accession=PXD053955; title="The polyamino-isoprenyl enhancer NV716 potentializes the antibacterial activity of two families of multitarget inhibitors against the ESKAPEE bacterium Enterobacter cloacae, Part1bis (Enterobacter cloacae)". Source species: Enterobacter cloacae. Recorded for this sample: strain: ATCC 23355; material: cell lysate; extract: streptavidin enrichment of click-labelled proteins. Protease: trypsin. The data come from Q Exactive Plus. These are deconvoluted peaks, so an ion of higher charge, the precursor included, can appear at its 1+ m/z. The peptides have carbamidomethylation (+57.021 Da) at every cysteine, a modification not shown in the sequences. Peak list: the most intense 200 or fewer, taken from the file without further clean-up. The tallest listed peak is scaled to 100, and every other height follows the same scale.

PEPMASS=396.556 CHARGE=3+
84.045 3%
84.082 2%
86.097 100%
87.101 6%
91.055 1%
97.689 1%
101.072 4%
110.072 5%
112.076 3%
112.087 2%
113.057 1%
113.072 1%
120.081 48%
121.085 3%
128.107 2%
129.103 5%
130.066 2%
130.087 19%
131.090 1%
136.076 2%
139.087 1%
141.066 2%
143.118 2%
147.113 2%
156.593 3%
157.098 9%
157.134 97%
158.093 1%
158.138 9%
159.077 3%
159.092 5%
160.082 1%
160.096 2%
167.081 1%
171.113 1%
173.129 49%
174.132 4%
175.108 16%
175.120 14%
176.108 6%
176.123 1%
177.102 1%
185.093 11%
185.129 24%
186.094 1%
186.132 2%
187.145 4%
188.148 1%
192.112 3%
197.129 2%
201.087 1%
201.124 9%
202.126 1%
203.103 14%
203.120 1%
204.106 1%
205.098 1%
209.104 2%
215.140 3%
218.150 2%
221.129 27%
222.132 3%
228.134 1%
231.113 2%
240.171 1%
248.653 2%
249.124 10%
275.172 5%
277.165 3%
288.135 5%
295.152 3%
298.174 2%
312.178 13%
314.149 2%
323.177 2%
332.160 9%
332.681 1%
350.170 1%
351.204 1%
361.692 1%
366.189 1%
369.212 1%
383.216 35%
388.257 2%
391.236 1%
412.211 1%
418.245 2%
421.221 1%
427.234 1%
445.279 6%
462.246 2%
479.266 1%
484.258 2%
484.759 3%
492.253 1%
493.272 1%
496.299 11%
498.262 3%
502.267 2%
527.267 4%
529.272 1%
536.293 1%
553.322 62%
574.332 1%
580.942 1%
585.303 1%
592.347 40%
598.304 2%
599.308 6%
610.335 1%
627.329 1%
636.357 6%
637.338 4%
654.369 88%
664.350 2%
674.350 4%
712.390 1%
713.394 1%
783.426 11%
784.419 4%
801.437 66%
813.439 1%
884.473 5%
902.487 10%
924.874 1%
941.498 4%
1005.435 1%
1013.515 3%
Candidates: {"ALTTFTGLAHR": "99%"}
Chemical formula: C53H86N16O15; Theoretical neutral mass: 1186.6459 Da; Matched intensity: 75%; Cleavages seen: 9 of 10; Stretches of unproven order: A1-L2
Ions assigned: y1 at 175.120; y2 at 312.178; y2++ at 156.593; y3 at 383.216; y3++ at 192.112; y4 at 496.299; y4++ at 248.653; y5 at 553.322; y5++ at 277.165; y6 at 654.369; y7 at 801.437; y8 at 902.487; y9++ at 502.267; b2 at 185.129; y1-NH3 at 158.093; y2-NH3 at 295.152; y3-NH3 at 366.189; y5-NH3 at 536.293; y6-H2O at 636.357; y6-NH3 at 637.338; y7-H2O at 783.426; y7-NH3 at 784.419; y8-H2O at 884.473; b4-H2O at 369.212; b7-H2O at 674.350; a2 at 157.134; int(TG-H2O) at 141.066; int(GL-CO) at 143.118; int(TG) at 159.077; int(GL) at 171.113; int(TT-CO) at 175.108; int(TT-H2O) at 185.093; int(LT-CO) at 187.145; int(LT-H2O) at 197.129; int(TT) at 203.103; int(AH) at 209.104; int(LT) at 215.140; int(TF-CO) at 221.129; int(TF-H2O) at 231.113; int(TF) at 249.124; int(TTF-H2O) at 332.160; int(TTF) at 350.170; L/I immonium at 86.097; H immonium at 110.072; R-NH3 immonium at 112.087; F immonium at 120.081; L/I immonium iso1 at 87.101; F immonium iso1 at 121.085; a2 iso1 at 158.138; int(TG) iso1 at 160.082; y1 iso1 at 176.123; int(TT-H2O) iso1 at 186.094; b2 iso1 at 186.132; int(LT-CO) iso1 at 188.148; int(TT) iso1 at 204.106; int(TF-CO) iso1 at 222.132